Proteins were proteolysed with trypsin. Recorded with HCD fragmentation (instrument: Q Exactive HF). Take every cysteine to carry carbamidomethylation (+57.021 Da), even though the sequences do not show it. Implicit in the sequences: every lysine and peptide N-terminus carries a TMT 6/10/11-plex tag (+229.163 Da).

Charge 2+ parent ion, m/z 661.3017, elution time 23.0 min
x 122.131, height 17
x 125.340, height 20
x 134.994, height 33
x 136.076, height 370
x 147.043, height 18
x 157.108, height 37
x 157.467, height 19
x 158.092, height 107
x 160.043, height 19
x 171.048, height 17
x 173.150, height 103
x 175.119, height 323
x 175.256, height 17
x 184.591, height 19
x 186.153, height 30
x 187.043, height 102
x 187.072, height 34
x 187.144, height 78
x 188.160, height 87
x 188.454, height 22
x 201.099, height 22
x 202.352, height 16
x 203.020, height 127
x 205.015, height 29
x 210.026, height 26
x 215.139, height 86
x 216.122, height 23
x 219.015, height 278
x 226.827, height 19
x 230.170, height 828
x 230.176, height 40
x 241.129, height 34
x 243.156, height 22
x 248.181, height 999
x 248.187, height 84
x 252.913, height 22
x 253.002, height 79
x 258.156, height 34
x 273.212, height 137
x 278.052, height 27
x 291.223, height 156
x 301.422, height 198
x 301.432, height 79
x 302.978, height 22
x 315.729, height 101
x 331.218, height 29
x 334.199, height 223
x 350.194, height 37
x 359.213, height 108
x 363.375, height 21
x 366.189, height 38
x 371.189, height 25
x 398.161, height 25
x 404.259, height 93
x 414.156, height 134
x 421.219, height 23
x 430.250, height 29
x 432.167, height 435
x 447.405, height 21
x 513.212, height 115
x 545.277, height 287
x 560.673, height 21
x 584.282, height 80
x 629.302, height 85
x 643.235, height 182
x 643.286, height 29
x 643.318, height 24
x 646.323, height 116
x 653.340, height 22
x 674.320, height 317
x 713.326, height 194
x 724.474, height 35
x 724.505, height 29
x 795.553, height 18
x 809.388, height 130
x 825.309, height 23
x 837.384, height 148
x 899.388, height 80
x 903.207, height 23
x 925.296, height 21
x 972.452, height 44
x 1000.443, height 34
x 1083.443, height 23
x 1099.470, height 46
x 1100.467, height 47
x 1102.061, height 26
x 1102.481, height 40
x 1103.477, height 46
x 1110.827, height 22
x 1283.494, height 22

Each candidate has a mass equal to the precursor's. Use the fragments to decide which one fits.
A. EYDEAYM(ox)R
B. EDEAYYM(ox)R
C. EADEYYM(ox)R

(C)

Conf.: very high
Interpreted peaks:
ion	m/z
immonium Y	136.08
y1-H2O	157.11
y1-NH3	158.09
y1	175.12
cleaved tag	230.17
y2-CH4SO	258.16
a1	331.22
b1	359.21
y3-CH4SO	421.22
b2	430.25
b3	545.28
y4-CH4SO	584.28
precursor-CH4SO^2	629.30
a4	646.32
b4	674.32
y5-CH4SO	713.33
a5	809.39
b5	837.38
y7-CH4SO	899.39
a6	972.45
b6	1000.44